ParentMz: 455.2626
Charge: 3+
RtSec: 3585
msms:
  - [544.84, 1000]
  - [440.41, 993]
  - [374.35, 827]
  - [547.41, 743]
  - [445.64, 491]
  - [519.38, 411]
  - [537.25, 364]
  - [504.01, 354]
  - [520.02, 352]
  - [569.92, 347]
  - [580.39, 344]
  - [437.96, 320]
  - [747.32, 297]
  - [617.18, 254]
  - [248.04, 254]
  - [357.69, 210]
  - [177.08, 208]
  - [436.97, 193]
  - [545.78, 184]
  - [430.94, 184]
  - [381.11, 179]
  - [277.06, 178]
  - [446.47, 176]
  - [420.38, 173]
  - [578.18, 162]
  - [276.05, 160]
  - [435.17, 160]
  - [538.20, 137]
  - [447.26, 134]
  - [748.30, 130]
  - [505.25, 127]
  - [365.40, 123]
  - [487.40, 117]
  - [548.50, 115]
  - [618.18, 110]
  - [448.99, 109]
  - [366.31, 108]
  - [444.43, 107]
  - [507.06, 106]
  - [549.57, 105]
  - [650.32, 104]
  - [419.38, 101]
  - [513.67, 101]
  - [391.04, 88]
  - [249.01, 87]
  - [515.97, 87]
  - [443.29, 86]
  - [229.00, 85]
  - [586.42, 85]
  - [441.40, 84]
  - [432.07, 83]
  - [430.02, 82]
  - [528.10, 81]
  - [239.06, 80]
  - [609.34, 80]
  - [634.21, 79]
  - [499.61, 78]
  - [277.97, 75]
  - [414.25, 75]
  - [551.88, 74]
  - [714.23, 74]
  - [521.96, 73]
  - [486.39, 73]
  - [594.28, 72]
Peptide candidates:
#1 [+57.0215]-FADILPLGVPHK - 0.85
Modifications: carbamidomethylation on the N-terminus
Elemental formula: C65H102N16O16
Monoisotopic mass: 1362.7660 Da
Precursor error: -0.0 ppm
Intensity explained: 41%
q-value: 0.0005
What each peak is:
248.04 a2
276.05 b2
357.69 b6²⁺
374.35 y7²⁺
381.11 y3
391.04 b3
414.25 b7²⁺
430.94 y8²⁺
487.40 y9²⁺
504.01 b4
537.25 y5
538.20 y5 iso1
544.84 y10²⁺
580.39 y11²⁺
609.34 b11²⁺
617.18 b5
618.18 b5 iso1
650.32 y6
714.23 b6
747.32 y7
748.30 y7 iso1

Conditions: Sample conditions: material: liver. Proteolysis: trypsin. The method of fragmentation was CID. Fragment tolerance: 0.5 m/z.